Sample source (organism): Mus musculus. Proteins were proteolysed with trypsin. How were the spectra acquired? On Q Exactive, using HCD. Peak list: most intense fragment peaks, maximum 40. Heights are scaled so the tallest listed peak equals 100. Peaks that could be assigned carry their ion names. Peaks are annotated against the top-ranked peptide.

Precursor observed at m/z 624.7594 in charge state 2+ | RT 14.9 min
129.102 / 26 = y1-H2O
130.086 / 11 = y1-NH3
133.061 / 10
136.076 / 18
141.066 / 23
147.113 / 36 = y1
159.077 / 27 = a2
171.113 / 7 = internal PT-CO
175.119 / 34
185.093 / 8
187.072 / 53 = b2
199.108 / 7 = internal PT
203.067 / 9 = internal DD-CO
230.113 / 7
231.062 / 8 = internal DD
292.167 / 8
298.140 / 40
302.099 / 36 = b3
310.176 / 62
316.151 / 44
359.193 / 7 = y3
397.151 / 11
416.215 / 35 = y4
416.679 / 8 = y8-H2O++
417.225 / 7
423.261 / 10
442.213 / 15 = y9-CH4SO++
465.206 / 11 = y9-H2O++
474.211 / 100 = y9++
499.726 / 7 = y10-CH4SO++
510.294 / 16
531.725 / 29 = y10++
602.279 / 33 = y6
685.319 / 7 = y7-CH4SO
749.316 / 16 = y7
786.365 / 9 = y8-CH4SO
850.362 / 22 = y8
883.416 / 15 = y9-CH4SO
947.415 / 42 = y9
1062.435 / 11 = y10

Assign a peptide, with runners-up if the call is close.
ADDPTM[Oxidation]GEGPDK, 99%

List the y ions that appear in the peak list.
y1, y3, y4, y6, y7, y8, y9 and y10.

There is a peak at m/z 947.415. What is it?
The annotation at m/z 947.415 is y9, which stands for the last 9 residues (PTMGEGPDK), charge 1+.